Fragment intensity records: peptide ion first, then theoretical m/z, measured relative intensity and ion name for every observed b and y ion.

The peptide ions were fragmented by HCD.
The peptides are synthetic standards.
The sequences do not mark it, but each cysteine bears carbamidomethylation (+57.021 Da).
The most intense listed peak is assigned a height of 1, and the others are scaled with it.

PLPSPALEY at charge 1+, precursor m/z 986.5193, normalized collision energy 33
211.144 0.30 <b2>
308.197 0.07 <b3>
311.124 0.03 <y2>
395.229 0.16 <b4>
424.208 0.09 <y3>
495.245 0.02 <y4>
563.319 0.10 <b6>
592.298 1.00 <y5>
676.403 0.10 <b7>
679.330 0.09 <y6>
776.383 0.58 <y7>
805.445 0.09 <b8>
889.467 0.11 <y8>

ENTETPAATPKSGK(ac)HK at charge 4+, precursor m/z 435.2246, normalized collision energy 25
147.113 0.03 <y1>
244.093 0.05 <b2>
275.164 0.01 <y7(3+)>
284.172 0.02 <y2>
299.669 0.03 <y5(2+)>
308.847 0.01 <y8(3+)>
345.140 0.03 <b3>
363.716 0.01 <y6(2+)>
388.556 1.00 <y11(3+)>
412.243 0.34 <y7(2+)>
422.238 0.29 <y12(3+)>
462.767 0.20 <y8(2+)>
474.183 0.09 <b4>
498.285 0.33 <y9(2+)>
498.935 0.03 <y14(3+)>
533.804 0.42 <y10(2+)>
575.231 0.08 <b5>
582.330 0.82 <y11(2+)>
598.331 0.07 <y5>
632.854 0.17 <y12(2+)>
697.375 0.03 <y13(2+)>
726.426 0.02 <y6>
823.478 0.08 <y7>

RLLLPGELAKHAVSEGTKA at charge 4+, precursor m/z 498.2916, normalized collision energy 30
218.150 0.10 <y2>
270.192 0.06 <b2>
296.650 0.01 <y6(2+)>
297.210 0.01 <b5(2+)>
319.198 0.03 <y3>
325.721 0.01 <b6(2+)>
376.219 0.12 <y4>
383.277 0.65 <b3>
390.242 0.03 <b7(2+)>
404.563 0.03 <y12(3+)>
410.256 0.03 <b11(3+)>
433.935 0.05 <b12(3+)>
450.233 0.09 <y9(2+)>
466.958 0.02 <b13(3+)>
495.968 0.01 <b14(3+)>
496.361 1.00 <b4>
498.935 0.74 <y15(3+)>
505.262 0.06 <y5>
514.280 0.05 <y10(2+)>
549.799 0.12 <y11(2+)>
557.990 0.02 <b16(3+)>
592.294 0.28 <y6>
606.341 0.16 <y12(2+)>
614.880 0.06 <b11(2+)>
650.398 0.19 <b12(2+)>
670.862 0.06 <y13(2+)>
691.362 0.07 <y7>
699.373 0.26 <y14(2+)>
743.449 0.01 <b14(2+)>
747.899 0.26 <y15(2+)>
762.399 0.06 <y8>
779.477 0.12 <b7>
804.441 0.01 <y16(2+)>
836.481 0.02 <b16(2+)>
899.458 0.06 <y9>
1091.693 0.01 <b10>

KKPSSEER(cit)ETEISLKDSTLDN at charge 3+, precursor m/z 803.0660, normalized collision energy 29
129.102 0.52 <b2(2+)>
133.061 0.44 <y1>
248.088 0.64 <y2>
257.197 0.40 <b2>
536.767 0.20 <b9(2+)>
587.291 0.22 <b10(2+)>
651.812 0.66 <b11(2+)>
708.354 0.42 <b12(2+)>
751.870 0.16 <b13(2+)>
786.399 0.17 <b7>
792.373 0.47 <y7>
973.489 0.17 <b17(2+)>
992.490 1.00 <y9>
1024.013 0.38 <b18(2+)>
1072.527 0.23 <b9>
1080.555 0.16 <b19(2+)>
1105.573 0.42 <y10>

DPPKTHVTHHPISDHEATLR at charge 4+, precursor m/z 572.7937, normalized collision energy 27
175.119 0.10 <y1>
213.087 0.10 <b2>
363.698 0.19 <y6(2+)>
389.251 0.10 <y3>
425.886 0.10 <y11(3+)>
460.288 0.29 <y4>
464.728 0.10 <y8(2+)>
471.573 0.05 <y12(3+)>
505.255 0.10 <y13(3+)>
521.270 0.05 <y9(2+)>
538.278 0.05 <y14(3+)>
567.281 0.10 <b15(3+)>
569.796 1.00 <y10(2+)>
575.791 0.10 <b10(2+)>
583.964 0.05 <y15(3+)>
589.330 0.33 <y5>
617.647 0.10 <y16(3+)>
638.326 0.19 <y11(2+)>
660.345 0.14 <y17(3+)>
692.696 0.81 <y18(3+)>
724.376 0.10 <b13(2+)>
726.389 0.10 <y6>
757.379 0.05 <y13(2+)>
925.966 0.05 <y16(2+)>
928.448 0.10 <y8>
1138.585 0.10 <y10>

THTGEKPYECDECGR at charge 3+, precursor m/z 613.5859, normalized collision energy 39
175.119 0.13 <y1>
232.140 0.05 <y2>
239.114 1.00 <b2>
340.162 0.08 <b3>
392.171 0.17 <y3>
521.214 0.40 <y4>
526.226 0.04 <b5>
593.219 0.12 <y9(2+)>
636.241 0.19 <y5>
654.321 0.03 <b6>
657.266 0.05 <y10(2+)>
796.271 0.45 <y6>
800.822 0.03 <y13(2+)>
925.314 0.36 <y7>
1088.377 0.31 <y8>
1185.430 0.93 <y9>

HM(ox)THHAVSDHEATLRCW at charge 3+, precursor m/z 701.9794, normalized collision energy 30
285.102 0.38 <b2>
365.128 0.12 <y2>
366.156 0.28 <b6(2+)>
386.149 0.17 <b3>
516.719 0.30 <b9(2+)>
523.208 0.18 <b4>
536.753 0.56 <y8(2+)>
585.249 0.39 <b10(2+)>
594.267 0.23 <y9(2+)>
637.783 0.17 <y10(2+)>
649.770 0.40 <b11(2+)>
685.289 0.22 <b12(2+)>
687.317 0.40 <y11(2+)>
722.836 0.23 <y12(2+)>
731.304 0.18 <b6>
735.361 0.33 <y5>
791.365 0.35 <y13(2+)>
806.398 1.00 <y6>
830.373 0.17 <b7>
859.894 0.29 <y14(2+)>
910.418 0.57 <y15(2+)>
935.440 0.64 <y7>
983.936 0.19 <y16(2+)>
1032.432 0.22 <b9>
1072.499 0.21 <y8>
1274.558 0.28 <y10>

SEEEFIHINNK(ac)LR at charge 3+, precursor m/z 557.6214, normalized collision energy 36
175.119 0.18 <y1>
217.082 0.45 <b2>
288.203 0.08 <y2>
346.124 0.04 <b3>
458.309 0.06 <y3>
468.772 0.89 <y7(2+)>
475.167 0.01 <b4>
525.314 0.15 <y8(2+)>
572.352 0.14 <y4>
598.849 0.13 <y9(2+)>
663.370 0.09 <y10(2+)>
686.394 0.93 <y5>
727.891 0.13 <y11(2+)>
792.412 0.02 <y12(2+)>
799.478 1.00 <y6>
936.537 0.91 <y7>
1049.621 0.17 <y8>
1196.690 0.05 <y9>